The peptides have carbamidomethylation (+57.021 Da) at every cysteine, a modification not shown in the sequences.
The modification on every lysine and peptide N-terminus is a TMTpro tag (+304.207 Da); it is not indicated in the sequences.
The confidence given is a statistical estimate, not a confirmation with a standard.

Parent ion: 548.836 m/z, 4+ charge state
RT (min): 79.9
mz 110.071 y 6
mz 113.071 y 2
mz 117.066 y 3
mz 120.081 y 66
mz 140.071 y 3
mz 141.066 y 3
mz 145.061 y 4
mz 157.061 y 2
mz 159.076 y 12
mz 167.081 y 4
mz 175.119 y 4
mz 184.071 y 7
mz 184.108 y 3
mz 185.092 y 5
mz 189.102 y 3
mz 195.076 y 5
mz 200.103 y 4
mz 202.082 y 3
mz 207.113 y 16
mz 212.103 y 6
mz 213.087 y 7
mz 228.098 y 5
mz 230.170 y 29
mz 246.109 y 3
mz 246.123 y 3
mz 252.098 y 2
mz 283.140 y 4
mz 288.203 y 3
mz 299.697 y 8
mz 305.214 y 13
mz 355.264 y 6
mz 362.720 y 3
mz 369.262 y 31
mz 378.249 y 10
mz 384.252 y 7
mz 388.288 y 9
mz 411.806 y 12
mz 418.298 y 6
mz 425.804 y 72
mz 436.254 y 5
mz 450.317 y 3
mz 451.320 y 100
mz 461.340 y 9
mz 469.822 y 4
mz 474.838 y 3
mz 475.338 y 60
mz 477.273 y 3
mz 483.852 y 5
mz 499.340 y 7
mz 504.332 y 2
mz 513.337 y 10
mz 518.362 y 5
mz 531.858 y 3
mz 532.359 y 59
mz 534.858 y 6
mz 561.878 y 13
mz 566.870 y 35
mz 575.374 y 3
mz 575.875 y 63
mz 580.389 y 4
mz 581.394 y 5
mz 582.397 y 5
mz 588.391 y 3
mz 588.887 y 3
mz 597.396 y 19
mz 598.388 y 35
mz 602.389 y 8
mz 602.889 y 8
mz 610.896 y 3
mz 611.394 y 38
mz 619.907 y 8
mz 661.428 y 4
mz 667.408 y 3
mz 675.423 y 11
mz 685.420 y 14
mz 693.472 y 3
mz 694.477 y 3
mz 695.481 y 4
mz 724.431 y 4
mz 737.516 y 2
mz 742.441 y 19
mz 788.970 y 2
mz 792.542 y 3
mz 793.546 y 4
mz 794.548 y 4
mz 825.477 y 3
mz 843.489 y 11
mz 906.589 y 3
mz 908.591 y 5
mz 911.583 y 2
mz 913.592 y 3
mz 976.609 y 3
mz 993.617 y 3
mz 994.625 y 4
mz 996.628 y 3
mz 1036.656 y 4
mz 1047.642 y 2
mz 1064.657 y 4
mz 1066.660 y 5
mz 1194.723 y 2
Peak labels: y1 451.320, y2 598.388, y2++ 299.697, y3 685.420, y4 742.441, y5 843.489, b1 737.516, b1++ 369.262, b2++ 425.804, b3++ 475.338, b4++ 532.359, b5++ 575.875, b6++ 611.394, b7++ 675.423, y3-H2O 667.408, y4-H2O 724.431, y4-H2O++ 362.720, y5-H2O 825.477, y6-H2O++ 477.273, b5-H2O++ 566.870, b6-H2O++ 602.389, b10-H2O++ 788.970, int GS-CO 117.066, int SA-H2O 141.066, int GS 145.061, int SA 159.076, int NS-H2O 184.071, int AQ 200.103, int NS 202.082, int TGS-H2O 228.098, int TGS 246.109, immonium F 120.081, tag ion 305.214, b6-H2O++ 13C 602.889
Candidates, best first:
- KIVNSAQTGSFK [99%]
Theoretical neutral mass: 2191.3146 Da
Matched intensity: 67%
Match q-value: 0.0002
Residues whose order the peaks leave open: none

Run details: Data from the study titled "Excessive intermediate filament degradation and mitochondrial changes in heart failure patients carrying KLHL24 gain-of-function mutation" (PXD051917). organism=Homo sapiens. Digestion of the proteins employed trypsin. Instrument: Orbitrap Exploris 480; fragmentation: HCD.